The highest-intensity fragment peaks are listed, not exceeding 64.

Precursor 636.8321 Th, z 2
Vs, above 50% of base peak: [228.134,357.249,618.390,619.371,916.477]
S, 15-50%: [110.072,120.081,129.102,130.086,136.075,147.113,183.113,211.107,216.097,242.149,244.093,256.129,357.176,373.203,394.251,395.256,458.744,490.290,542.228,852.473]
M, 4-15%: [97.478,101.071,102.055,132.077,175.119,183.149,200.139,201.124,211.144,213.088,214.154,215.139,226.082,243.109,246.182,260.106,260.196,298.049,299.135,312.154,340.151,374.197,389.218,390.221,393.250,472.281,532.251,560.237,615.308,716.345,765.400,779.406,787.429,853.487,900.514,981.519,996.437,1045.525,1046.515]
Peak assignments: 147.113 -> y(1); 260.196 -> y(2); 357.249 -> y(3); 916.477 -> y(8); 458.744 -> y(8)^2; 1045.525 -> y(9); 228.134 -> b(2); 357.176 -> b(3); 129.102 -> y(1)-H2O; 130.086 -> y(1)-NH3; 981.519 -> y(9)-CH4SO; 211.107 -> b(2)-NH3; 340.151 -> b(3)-NH3; 996.437 -> b(9)-NH3; 200.139 -> a(2); 560.237 -> int PDM[Oxidation]SI; 102.055 -> immonium E
Interpretation: LNEPDM[Oxidation]SIPLK (90%)
Modifications: oxidation on M6
Protein match: Midasin (MDN1, Q12019)
Position in protein: 2319-2329
Protein's organism: Saccharomyces cerevisiae
Precursor neutral mass: 1271.650 Da
Residues whose order the peaks leave open: L1-N2, P4-I8

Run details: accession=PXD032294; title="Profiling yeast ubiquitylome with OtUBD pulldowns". Organism of origin: Saccharomyces cerevisiae. Conditions of this sample: material: whole cell lysate, affinity pulldown eluate; medium: YPD; time: mid-exponential phase. Digested with trypsin. For these measurements the instrument was Q Exactive.